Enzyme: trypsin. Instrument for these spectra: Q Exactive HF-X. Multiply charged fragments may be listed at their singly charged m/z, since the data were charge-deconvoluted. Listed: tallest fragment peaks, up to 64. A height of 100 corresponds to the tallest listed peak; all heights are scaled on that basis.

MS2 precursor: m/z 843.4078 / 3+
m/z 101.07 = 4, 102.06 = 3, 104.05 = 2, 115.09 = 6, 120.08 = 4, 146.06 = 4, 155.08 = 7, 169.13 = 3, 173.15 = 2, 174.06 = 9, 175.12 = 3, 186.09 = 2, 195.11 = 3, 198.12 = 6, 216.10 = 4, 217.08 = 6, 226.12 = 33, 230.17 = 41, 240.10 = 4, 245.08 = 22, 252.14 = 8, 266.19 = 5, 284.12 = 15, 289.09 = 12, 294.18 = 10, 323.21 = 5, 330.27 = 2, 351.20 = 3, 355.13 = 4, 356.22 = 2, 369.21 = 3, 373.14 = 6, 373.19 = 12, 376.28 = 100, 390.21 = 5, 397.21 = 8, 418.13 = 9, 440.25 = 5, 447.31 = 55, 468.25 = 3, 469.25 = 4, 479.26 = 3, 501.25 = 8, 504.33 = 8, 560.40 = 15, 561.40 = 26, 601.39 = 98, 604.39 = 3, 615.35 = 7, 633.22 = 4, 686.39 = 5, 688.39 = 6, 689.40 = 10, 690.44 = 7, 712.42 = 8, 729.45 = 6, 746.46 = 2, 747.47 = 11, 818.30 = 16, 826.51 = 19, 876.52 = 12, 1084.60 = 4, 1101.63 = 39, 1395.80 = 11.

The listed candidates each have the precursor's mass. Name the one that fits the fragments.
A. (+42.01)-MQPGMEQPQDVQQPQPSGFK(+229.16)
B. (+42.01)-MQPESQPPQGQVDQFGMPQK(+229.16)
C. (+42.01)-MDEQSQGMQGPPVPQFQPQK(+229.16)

Candidate C: (+42.01)-MDEQSQGMQGPPVPQFQPQK(+229.16).

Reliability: 0.99
Explained peaks:
Q immonium	101.07
E immonium	102.06
M immonium	104.05
F immonium	120.08
a1	146.06
internal-GP	155.08
b1	174.06
internal-QG	186.09
internal-PP	195.11
internal-PQ-CO	198.12
internal-QS	216.10
internal-DE-CO	217.08
internal-PQ	226.12
whole tag	230.17
internal-DE	245.08
internal-GPP	252.14
b2	289.09
internal-PPV	294.18
internal-GPPV	351.20
internal-DEQ-H2O	355.13
internal-DEQ	373.14
internal-PQF	373.19
y1	376.28
b3	418.13
internal-PQFQ	501.25
y2	504.33
y3	601.39
b5	633.22
y4-NH3	712.42
y4	729.45
b7	818.30
y5	876.52
y7-NH3	1084.60
y7	1101.63